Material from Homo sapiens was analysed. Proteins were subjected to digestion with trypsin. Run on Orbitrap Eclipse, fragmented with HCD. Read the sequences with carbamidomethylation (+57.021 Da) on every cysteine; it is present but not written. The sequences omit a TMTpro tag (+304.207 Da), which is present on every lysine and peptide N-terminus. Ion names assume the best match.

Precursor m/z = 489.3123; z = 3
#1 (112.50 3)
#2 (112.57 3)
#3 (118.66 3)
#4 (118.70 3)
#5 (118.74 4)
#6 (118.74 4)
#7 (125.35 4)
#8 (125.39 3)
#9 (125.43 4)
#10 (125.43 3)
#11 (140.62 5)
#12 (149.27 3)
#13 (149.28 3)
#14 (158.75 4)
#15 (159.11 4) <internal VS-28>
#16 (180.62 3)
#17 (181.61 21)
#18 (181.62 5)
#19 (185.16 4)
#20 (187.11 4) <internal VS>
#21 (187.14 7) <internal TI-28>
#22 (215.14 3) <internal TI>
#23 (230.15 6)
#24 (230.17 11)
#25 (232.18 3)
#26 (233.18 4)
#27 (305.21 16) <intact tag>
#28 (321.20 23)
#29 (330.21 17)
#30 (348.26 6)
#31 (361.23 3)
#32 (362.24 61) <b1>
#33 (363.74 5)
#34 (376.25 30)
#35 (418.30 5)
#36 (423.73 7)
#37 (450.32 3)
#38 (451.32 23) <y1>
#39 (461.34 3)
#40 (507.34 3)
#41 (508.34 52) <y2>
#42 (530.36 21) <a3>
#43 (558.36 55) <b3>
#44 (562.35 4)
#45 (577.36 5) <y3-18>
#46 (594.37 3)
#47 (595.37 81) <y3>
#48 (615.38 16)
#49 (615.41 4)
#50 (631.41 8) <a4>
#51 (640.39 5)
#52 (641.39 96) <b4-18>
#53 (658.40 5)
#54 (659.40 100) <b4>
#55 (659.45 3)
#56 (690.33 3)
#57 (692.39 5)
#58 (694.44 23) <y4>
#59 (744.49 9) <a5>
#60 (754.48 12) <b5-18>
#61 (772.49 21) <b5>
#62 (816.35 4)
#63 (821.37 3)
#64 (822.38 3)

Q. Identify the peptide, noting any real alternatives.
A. GPVTIVSGK, probability 99%